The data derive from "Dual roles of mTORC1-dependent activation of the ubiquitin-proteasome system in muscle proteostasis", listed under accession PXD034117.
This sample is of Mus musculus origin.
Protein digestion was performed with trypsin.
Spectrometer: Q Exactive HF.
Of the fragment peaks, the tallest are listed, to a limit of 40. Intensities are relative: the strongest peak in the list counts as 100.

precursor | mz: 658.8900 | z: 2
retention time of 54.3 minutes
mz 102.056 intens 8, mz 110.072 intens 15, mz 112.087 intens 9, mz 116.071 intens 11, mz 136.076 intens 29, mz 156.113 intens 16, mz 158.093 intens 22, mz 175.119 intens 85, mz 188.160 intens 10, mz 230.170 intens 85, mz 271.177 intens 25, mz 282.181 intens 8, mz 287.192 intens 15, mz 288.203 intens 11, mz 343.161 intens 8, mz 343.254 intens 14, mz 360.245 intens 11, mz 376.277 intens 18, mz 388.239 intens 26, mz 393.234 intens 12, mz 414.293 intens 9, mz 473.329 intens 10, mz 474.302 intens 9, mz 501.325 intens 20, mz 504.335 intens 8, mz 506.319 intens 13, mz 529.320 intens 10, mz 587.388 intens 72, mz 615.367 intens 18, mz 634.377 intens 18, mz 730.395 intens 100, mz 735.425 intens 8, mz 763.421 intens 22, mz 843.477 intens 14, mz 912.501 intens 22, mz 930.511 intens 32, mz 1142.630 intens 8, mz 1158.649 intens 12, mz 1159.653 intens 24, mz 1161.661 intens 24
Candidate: [TMT6plex]-GTINDISVLR, firm, 99%
Molecular formula: C54[13C]4H102N15[15N]O18
Calculated mass: 1315.7663 Da
Precursor error: -0.6 ppm
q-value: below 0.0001
Precursor neutral mass: 1315.765 Da
Order taken from the database: none
Annotated peaks: [(730.395, "b(5)"), (230.170, "intact tag"), (175.119, "y(1)"), (587.388, "y(5)"), (930.511, "b(7)"), (388.239, "b(2)"), (271.177, "y(2)-NH3"), (912.501, "b(7)-H2O"), (158.093, "y(1)-NH3"), (501.325, "b(3)"), (615.367, "b(4)"), (287.192, "b(1)"), (843.477, "b(6)"), (288.203, "y(2)"), (360.245, "a(2)"), (473.329, "a(3)"), (474.302, "y(4)"), (112.087, "immonium R-NH3"), (343.161, "int(IND)")]